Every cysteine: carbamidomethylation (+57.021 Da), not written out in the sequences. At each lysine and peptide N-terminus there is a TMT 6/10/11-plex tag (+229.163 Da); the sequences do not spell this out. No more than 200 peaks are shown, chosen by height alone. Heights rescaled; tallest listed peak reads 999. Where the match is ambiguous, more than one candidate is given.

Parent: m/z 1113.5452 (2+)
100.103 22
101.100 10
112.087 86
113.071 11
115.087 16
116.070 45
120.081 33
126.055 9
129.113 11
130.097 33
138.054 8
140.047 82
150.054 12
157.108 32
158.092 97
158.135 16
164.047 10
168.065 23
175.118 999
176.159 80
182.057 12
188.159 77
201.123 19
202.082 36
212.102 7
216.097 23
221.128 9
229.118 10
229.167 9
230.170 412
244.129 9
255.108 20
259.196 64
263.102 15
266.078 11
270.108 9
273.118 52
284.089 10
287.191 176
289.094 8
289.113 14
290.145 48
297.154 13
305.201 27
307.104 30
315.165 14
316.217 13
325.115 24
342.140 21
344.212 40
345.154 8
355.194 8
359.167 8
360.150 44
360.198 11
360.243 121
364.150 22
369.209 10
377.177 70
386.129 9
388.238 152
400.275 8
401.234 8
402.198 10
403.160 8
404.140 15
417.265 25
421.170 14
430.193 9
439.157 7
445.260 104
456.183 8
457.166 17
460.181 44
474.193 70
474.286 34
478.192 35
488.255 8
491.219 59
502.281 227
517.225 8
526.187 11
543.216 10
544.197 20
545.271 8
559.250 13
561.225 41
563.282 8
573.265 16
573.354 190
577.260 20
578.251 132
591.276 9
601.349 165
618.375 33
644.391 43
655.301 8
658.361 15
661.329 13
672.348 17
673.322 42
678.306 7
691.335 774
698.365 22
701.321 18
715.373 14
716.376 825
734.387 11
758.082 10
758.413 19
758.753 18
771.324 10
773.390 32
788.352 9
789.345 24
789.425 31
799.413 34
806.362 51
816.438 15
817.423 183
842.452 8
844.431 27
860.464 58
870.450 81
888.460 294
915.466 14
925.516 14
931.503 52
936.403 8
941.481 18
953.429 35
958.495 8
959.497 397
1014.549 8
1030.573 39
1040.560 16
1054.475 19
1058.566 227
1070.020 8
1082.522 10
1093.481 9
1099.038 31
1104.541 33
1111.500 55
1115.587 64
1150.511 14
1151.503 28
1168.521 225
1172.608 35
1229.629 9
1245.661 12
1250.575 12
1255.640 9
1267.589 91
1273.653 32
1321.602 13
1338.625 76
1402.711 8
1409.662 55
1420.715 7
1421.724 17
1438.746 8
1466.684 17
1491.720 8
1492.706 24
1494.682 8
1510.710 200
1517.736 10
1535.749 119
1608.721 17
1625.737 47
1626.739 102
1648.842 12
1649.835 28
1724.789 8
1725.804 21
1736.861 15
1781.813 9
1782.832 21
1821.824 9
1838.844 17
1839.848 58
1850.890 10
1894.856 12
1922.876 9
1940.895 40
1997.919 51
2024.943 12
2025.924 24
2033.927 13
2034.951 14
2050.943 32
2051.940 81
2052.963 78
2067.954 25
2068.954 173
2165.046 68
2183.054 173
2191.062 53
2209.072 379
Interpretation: GTGGVDTAAVGGTFDISNSDR [99%]
Molecular formula: C89[13C]4H149N26[15N]O36; Calculated monoisotopic mass: 2225.0763 Da; Mass error: -0.2 ppm; Share of listed intensity explained: 73%; Cleavages seen: 20 of 20; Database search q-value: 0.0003; Organism: Nematostella vectensis; Precursor neutral mass: 2225.076 Da; Order not shown by the fragments: none
Peak labels:
- 175.118: y1
- 716.376: b6
- 691.335: y6
- 230.170: intact tag
- 959.497: b9
- 888.460: b8
- 502.281: b4
- 1058.566: b10
- 1168.521: y11
- 1510.710: y15
- 573.354: a5
- 817.423: b7
- 287.191: b1
- 601.349: b5
- 388.238: b2
- 578.251: y5
- 360.243: a2
- 1535.749: b15
- 445.260: b3
- 158.092: y1-NH3
- 1267.589: y12
- 112.087: imm R-NH3
- 870.450: b8-H2O
- 1338.625: y13
- 377.177: y3
- 474.193: y4-NH3
- 259.196: a1
- 1115.587: b11
- 491.219: y4
- 860.464: a8
- 1111.500: y10
- 1409.662: y14
- 273.118: y2-NH3
- 931.503: a9
- 806.362: y7
- 290.145: y2
- 1625.737: y16
- 360.150: y3-NH3
- 673.322: y6-H2O
- 561.225: y5-NH3
- 1030.573: a10
- 202.082: int. SN
- 953.429: y8
- 1172.608: b12
- 799.413: b7-H2O
- 474.286: a4
- 1104.541: precursor-H2O^2
- 120.081: imm F
- 157.108: y1-H2O
- 1273.653: b13
- 789.425: a7
- 1151.503: y11-NH3
- 417.265: a3
- 1492.706: y15-H2O
- 216.097: int. TGG
- 698.365: b6-H2O
- 364.150: int. TFD
- 201.123: int. IS
- 1054.475: y9
- 941.481: b9-H2O
- 1838.844: y19
- 1608.721: y16-NH3
- 1040.560: b10-H2O
- 263.102: int. FD
- 404.140: int. SNSD
- 289.113: int. SNS
- 421.170: int. GTFD
- 1150.511: y11-H2O
- 315.165: int. ISN
- 297.154: int. ISN-H2O
- 1321.602: y13-NH3
- 1648.842: b16
- 1245.661: a13
- 129.113: imm R
- 402.198: int. ISNS
- 1517.736: b15-H2O
- 229.118: int. DI
- 1781.813: y18
- 1093.481: y10-H2O
- 1255.640: b13-H2O
- 244.129: int. TAA
- 1922.876: y20-NH3
- 788.352: y7-H2O
- 430.193: int. DISN
- 1821.824: y19-NH3
- 1402.711: b14-H2O
- 359.167: y3-H2O
- 936.403: y8-NH3
- 1724.789: y17
- 1420.715: b14

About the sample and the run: The sample is from Nematostella vectensis. Sample conditions: material: decellularized mesoglea (extracellular matrix). Protease for the digest: trypsin. The peptides were measured on Q Exactive.